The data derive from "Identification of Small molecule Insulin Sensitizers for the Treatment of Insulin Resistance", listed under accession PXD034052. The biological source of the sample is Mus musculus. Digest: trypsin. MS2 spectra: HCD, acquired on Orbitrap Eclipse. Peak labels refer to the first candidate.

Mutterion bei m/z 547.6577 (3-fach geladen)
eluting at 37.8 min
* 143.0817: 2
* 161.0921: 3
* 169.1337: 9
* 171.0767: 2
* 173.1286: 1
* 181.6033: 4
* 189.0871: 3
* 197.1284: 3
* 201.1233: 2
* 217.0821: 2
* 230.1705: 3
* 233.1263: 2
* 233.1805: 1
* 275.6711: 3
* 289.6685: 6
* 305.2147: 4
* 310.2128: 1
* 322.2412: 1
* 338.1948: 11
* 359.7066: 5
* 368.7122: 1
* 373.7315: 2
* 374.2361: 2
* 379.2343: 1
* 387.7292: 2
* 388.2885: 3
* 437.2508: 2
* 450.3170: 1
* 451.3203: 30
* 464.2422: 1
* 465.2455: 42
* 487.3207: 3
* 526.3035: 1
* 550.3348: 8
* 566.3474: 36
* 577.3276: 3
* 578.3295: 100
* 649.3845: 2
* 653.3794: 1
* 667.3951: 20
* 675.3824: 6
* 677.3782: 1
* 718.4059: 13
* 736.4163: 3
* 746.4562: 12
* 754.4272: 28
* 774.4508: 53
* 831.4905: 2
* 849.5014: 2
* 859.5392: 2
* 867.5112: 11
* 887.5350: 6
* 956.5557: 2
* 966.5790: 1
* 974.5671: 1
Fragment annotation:
451.3203,y1
566.3474,y2
667.3951,y3
754.4272,y4
867.5112,y5
966.5790,y6
465.2455,b1
578.3295,b2
675.3824,b3
774.4508,b4
887.5350,b5
974.5671,b6
649.3845,y3-H2O
736.4163,y4-H2O
368.7122,y4-H2O²⁺
849.5014,y5-H2O
956.5557,b6-H2O
437.2508,a1
550.3348,a2
746.4562,a4
859.5392,a5
161.0921,ST-CO internal
169.1337,PV-CO internal
171.0767,ST-H2O internal
173.1286,LS-CO internal
189.0871,ST internal
197.1284,PV internal
201.1233,LS internal
217.0821,TD internal
310.2128,LPV internal
305.2147,intact tag
Putative IDs:
1. [TMTpro]-C[Carbamidomethyl]LPVLSTDK[TMTpro]: 99%
Monoisotopic mass: 1639.9464 Da; Error: +2.9 ppm; Cleavages seen: 8 of 8; From protein: COP9 signalosome complex subunit 6 (Cops6, O88545); Residues: 263-271; Organism: Mus musculus; Observed mass: 1639.951 Da; Peptide ends: one end was not made by the enzyme; Order taken from the database: none